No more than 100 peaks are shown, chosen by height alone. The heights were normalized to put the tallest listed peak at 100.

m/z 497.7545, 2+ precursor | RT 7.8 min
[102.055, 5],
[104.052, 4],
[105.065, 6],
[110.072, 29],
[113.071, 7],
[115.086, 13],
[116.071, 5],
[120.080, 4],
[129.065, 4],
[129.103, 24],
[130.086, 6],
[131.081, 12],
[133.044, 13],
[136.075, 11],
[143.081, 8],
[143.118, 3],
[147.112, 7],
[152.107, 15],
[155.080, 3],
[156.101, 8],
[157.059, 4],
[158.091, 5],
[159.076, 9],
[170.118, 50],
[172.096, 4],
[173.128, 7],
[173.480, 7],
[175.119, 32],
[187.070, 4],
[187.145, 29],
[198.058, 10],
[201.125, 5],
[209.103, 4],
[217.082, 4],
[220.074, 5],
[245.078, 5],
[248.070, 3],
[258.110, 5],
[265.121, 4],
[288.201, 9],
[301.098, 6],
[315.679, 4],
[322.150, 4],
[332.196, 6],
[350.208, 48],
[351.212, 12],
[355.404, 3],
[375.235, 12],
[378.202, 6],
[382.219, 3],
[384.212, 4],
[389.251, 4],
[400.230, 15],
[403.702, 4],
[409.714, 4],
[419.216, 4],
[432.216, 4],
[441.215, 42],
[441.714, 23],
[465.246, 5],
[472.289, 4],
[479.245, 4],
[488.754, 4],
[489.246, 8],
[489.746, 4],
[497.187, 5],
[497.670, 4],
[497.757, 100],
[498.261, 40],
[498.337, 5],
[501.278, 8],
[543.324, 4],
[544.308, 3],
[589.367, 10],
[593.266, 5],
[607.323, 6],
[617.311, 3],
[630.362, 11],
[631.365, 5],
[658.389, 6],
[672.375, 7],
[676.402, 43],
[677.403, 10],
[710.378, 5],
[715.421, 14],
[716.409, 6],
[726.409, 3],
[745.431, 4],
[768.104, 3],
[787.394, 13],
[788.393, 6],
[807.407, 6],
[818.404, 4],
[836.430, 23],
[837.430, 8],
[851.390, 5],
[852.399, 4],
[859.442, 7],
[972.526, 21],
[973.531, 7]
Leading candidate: ASC(+57.02)SK(+86.04)SIR (confidence 90%)
Formula: C39H71N13O15S
Precursor error: +3.1 ppm
Intensity explained: 34%
Bonds covered: 6 of 7
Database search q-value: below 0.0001
Precursor neutral mass: 993.494 Da
Order not fixed by the main ion series: A1-S2
Assigned peaks:
- 131.081: a2
- 133.044: imm. C(cam)
- 158.091: y1-NH3
- 159.076: b2
- 175.119: y1
- 288.201: y2
- 301.098: b3-H2O
- 375.235: y3
- 409.714: y6-H2O++
- 488.754: precursor-H2O++
- 489.246: precursor-NH3++
- 489.746: precursor-NH3++ M+1
- 497.757: precursor++
- 498.261: precursor++ M+1
- 589.367: y4
- 658.389: y5-H2O
- 676.402: y5
- 677.403: y5 M+1
- 836.430: y6
- 837.430: y6 M+1

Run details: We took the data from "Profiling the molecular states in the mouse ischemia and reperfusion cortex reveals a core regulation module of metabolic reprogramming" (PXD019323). The biological source of the sample is Mus musculus. Enzyme: trypsin. Recorded with HCD fragmentation (instrument: Q Exactive Plus).